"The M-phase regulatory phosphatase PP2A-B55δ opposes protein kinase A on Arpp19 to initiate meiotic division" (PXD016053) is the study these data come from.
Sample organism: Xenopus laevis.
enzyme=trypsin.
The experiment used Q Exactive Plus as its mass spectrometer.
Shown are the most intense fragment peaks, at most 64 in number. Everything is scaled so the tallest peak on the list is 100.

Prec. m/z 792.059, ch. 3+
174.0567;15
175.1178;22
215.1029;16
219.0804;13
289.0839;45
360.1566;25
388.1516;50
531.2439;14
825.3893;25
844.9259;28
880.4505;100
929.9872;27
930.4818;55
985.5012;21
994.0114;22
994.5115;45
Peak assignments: 175.1178 [y1 +R] | 531.2439 [y5] | 825.3893 [y7 +FF] | 844.9259 [y14²⁺] | 880.4505 [y15²⁺ +A] | 929.9872 [y16²⁺ +V] | 994.0114 [y17²⁺ +Q] | 174.0567 [b1 +[Acetyl]-M] | 289.0839 [b2 +D] | 388.1516 [b3 +V] | 985.5012 [y17-NH3²⁺] | 360.1566 [a3] | 215.1029 [DV internal] | 930.4818 [y16²⁺ isotope] | 994.5115 [y17²⁺ isotope]
Top candidate: [Acetyl]-MDVQVAPLRPWVDFFPGSDR
Probability correct: 0.90
Alternatives: none
Modifications: acetylation on the N-terminus
Matched intensity: 98%
Backbone bonds with an ion: 9 of 19
Observed mass: 2373.155 Da
Order not shown by the fragments: P7-D13, P16-D19